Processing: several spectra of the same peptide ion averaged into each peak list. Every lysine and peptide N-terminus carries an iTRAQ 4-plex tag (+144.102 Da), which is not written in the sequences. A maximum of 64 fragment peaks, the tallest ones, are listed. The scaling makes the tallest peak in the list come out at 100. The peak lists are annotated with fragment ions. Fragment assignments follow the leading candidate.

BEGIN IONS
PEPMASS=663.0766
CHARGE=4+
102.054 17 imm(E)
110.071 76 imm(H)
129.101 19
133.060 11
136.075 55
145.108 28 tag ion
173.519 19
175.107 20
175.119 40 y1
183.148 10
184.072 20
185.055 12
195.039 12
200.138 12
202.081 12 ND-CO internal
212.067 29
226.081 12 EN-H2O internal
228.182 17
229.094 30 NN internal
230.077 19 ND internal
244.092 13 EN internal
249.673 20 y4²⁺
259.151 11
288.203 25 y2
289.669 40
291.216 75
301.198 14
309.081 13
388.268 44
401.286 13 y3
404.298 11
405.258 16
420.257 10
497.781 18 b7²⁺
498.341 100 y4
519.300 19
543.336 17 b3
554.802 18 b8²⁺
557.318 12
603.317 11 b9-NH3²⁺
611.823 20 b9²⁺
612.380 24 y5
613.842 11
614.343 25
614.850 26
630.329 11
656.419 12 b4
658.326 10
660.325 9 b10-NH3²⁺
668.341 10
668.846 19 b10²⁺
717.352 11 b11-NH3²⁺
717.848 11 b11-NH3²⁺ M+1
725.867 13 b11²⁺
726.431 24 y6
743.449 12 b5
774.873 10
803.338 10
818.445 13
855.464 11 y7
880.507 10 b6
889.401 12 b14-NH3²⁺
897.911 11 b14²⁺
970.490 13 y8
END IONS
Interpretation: RLEISHNNNNNNDDENNPLLR - 0.99
PTMs: only the fixed ones | Molecular formula: C104[13C]3H173N38[15N]O40 | Share of listed intensity explained: 52%

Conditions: The sample material stems from Plasmodium falciparum. Fragmentation method: HCD.